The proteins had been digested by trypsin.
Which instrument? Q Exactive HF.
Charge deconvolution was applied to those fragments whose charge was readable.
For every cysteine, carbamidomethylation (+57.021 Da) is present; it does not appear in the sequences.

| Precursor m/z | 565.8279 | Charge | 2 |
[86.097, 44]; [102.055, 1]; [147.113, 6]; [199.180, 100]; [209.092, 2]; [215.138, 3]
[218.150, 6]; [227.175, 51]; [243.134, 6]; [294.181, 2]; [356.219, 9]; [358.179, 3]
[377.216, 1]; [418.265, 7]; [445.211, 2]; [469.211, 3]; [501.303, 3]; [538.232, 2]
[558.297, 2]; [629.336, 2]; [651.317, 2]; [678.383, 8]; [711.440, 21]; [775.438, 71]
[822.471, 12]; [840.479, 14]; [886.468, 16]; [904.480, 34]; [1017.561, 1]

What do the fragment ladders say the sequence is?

The precursor sits at m/z 565.8279 with charge 2+, so the neutral mass is 1129.641 Da.

y ladder as read from the C-terminus, with water plus a proton (19.018) as the base:
y1 147.113: +128.095 = K
y2 218.150: +71.037 = A
y4 418.265: +200.115 = a gap that could be L/I + S, or T + V
y6 678.383: +260.118 = a gap that could be L/I + M(+15.99), or P + Y
y7 775.438: +97.055 = P
y8 904.480: +129.042 = E
y9 1017.561: +113.081 = L/I
MH+ - last y ion: 113.09 = L/I

b ladder as read from the N-terminus, with a proton (1.007) as the base:
b2 227.175: +226.168 = tentatively L/I + L/I
b3 356.219: +129.044 = E

From these steps alone: LLEP{260.118}{200.115}AK. Leu and Ile weigh the same, so both are written L.

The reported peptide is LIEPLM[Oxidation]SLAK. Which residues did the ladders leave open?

260.118 Da is LM[Oxidation], whose residues add up to 260.119.
200.115 Da is SL, whose residues add up to 200.116.
The whole peptide comes to 1129.642 Da, against 1129.641 measured.

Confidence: secure
Assignments:
mz,ion
86.097,immonium L/I
102.055,immonium E
147.113,y1
199.180,a2
215.138,IE-CO internal
218.150,y2
227.175,b2
243.134,IE internal
356.219,b3
358.179,PLM[Oxidation] internal
418.265,y4
445.211,PLM[Oxidation]S internal
501.303,y5-CH4SO
558.297,PLM[Oxidation]SL internal
629.336,PLM[Oxidation]SLA internal
678.383,y6
711.440,y7-CH4SO
775.438,y7
840.479,y8-CH4SO
886.468,y8-H2O
904.480,y8
1017.561,y9